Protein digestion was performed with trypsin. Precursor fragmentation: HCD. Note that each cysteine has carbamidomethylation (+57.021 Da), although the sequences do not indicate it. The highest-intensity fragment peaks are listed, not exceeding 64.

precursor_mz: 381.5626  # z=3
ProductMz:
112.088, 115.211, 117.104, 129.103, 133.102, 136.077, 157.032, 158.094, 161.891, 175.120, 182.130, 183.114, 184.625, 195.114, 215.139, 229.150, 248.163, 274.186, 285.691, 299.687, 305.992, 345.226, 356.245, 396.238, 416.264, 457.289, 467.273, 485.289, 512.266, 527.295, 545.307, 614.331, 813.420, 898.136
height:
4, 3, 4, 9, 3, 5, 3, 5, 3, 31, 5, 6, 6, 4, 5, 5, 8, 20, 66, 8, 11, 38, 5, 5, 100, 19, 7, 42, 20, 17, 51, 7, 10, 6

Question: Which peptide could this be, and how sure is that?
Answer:
  RKAELEAAVR: very high

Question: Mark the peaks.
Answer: y4+ = 416.264, y5+ = 545.307, b4+ = 485.289, y3+ = 345.226, y1+ = 175.120, y2+ = 274.186, a4+ = 457.289, y5-H2O+ = 527.295, b5++ = 299.687, b4-H2O+ = 467.273, b3+ = 356.245, y1-NH3+ = 158.094, imm(R-NH3) = 112.088

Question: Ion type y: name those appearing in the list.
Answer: y1, y2, y3, y4 and y5.

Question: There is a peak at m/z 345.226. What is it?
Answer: The ion at m/z 345.226 is y3+, corresponding to the last 3 residues (AVR), charge 1+.